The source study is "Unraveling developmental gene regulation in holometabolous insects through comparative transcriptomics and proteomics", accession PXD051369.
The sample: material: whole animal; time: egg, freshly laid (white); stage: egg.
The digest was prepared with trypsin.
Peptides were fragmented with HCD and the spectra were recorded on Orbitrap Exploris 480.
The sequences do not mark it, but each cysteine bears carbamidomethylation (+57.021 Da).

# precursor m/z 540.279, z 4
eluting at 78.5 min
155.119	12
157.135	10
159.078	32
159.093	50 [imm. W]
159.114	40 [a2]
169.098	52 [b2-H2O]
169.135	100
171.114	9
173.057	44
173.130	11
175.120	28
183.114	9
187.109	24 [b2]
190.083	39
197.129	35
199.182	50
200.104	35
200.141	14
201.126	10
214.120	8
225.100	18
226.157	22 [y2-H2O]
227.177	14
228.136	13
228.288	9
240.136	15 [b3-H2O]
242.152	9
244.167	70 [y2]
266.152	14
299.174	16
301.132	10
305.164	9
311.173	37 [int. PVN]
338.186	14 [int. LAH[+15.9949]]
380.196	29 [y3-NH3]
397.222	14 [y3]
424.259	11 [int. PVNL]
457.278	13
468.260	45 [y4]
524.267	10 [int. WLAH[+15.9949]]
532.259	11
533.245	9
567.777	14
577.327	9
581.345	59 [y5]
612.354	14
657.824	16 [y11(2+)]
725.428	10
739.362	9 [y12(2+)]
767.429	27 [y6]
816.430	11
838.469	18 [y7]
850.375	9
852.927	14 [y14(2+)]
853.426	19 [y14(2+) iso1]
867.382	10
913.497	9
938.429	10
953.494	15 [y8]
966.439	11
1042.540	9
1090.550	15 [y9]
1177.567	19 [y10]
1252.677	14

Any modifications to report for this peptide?
Yes. Modification entry: oxidation on H17.

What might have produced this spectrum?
{"VSAPVNLYHSHDAWLAH[+15.9949]PK": 0.90}

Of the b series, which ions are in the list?
b2.

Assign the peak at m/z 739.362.
At m/z 739.362: y12(2+), corresponding to the last 12 residues (YHSHDAWLAHPK), charge 2+.

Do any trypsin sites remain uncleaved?
None were missed.

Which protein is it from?
Egg-specific protein (693022, Q17219), residues 490 to 508.